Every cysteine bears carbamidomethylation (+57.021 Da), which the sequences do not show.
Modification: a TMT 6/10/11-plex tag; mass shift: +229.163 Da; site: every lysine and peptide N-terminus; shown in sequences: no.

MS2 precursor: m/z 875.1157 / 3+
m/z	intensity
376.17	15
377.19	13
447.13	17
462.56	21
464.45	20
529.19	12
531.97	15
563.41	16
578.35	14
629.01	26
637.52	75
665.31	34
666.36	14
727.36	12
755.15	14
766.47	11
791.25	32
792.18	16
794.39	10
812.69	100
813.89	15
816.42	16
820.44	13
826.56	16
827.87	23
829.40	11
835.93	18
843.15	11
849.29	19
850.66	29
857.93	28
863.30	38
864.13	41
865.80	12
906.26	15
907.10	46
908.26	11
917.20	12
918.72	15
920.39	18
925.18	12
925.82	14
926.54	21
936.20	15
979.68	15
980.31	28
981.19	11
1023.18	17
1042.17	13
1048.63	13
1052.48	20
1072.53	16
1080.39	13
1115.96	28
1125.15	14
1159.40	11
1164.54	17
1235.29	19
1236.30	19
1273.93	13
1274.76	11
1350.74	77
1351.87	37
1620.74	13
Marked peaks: y5 at 812.69; b10 at 1350.74; y9++ at 637.52; b10 isotope at 1351.87; y4 at 665.31; b5 at 791.25; b15++ at 980.31; b6 at 920.39; y2 at 447.13; b8 at 1164.54; b5 isotope at 792.18; y1 at 376.17; y7++ at 531.97; b14++ at 906.26; y5 isotope at 813.89; y3 at 578.35; y4 isotope at 666.36; b3 at 529.19; y14++ at 917.20; y5-H2O at 794.39
Matches:
* DAIFDEMLADPNHLFSMAK (confidence 0.99)
Modified residues: only the fixed ones
Chemical formula: C112[13C]8H185N25[15N]2O34S2
Intensity explained: 42%
Bond coverage: 11 of 18
Taxon: Paratrimastix pyriformis
Stretches of unproven order: D1-I3, F4-D5, M7-L8, A9-D10, P11-N12, H13-L14

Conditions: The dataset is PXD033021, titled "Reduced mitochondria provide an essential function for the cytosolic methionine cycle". The sample material stems from Paratrimastix pyriformis. The sample: material: cells; tmt channels: differential centrifugation subcellular fractions (LOPIT). Cleaved with trypsin. The peptide ions were fragmented by CID; the mass spectrometer was Orbitrap Fusion. Fragments were measured at unit resolution, so match them within 0.5 m/z.